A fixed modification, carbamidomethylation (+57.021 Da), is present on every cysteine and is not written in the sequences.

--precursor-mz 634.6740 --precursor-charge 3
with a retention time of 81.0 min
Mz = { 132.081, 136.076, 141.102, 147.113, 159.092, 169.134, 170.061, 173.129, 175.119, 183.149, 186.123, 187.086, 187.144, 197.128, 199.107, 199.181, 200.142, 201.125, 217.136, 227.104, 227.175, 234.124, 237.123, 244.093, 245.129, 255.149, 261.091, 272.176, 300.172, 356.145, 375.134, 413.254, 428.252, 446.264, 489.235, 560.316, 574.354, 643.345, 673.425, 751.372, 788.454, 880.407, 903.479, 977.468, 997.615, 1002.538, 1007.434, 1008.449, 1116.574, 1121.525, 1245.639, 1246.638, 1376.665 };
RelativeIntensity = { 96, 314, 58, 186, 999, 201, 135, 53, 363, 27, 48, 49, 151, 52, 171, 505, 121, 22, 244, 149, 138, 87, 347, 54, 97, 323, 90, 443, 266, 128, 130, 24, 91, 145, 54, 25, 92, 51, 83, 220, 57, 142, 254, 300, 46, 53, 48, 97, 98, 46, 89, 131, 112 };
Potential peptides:
- LLWLMENVDDVKDAIK	99%
Modifications: none
Precursor mass error: +1.8 ppm
Observed mass: 1901.000 Da
Order not shown by the fragments: D13-I15
Assignments: 147.113 is y(1); 159.092 is Imm-W; 199.181 is a(2); 227.175 is b(2); 375.134 is int MEN; 413.254 is b(3); 428.252 is y(4)-H2O; 446.264 is y(4); 574.354 is y(5); 673.425 is y(6); 788.454 is y(7); 903.479 is y(8); 1002.538 is y(9); 1116.574 is y(10); 1245.639 is y(11); 1246.638 is y(11) isotope; 1376.665 is y(12)

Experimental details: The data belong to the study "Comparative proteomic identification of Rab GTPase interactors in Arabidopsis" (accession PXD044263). The sample was obtained from Arabidopsis thaliana. Conditions of this sample: strain: Col-0; material: roots; treatment: naphthyl acetic acid; dose: 5 µM; time: 3 days after treatment (17 days growth); medium: 0.3x Murashige and Skoog, 1% sucrose, liquid; extract: anti-GFP co-immunoprecipitation of crosslinked microsomes. Cleaved with trypsin. The instrument used was Q Exactive.